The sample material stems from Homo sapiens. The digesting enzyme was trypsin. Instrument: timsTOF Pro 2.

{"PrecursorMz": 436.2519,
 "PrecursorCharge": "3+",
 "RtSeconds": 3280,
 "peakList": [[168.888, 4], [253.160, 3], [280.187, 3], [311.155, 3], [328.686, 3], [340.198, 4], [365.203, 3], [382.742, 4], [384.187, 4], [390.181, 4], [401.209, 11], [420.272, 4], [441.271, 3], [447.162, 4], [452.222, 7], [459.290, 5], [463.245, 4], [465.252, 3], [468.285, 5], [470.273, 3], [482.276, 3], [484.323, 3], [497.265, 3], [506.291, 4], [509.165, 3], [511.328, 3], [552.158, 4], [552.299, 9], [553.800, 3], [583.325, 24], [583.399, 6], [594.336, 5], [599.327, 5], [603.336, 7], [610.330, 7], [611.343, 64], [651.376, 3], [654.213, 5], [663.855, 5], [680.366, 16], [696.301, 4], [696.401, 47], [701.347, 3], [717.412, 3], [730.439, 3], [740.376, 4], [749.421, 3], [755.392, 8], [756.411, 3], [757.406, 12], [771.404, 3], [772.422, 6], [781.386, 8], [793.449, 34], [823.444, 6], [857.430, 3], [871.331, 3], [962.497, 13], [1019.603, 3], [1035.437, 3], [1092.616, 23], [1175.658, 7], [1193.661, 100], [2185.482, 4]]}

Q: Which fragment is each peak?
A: y3 401.209 | y5 611.343 | y7 823.444 | y9 1092.616 | y10 1193.661 | b4 484.323 | b6 696.401 | b7 793.449 | y3-17 384.187 | y4-17 497.265 | y5-17 594.336 | y8-17 962.497 | y10-18 1175.658 | b6-17(2+) 340.198

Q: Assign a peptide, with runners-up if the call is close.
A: ITLRPDPLPER
P(correct): 99%

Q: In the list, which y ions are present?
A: y3, y5, y7, y9 and y10.

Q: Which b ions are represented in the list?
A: b4, b6 and b7.

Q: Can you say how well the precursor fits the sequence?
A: m/z (calc) = 436.2541; error = -5.1 ppm.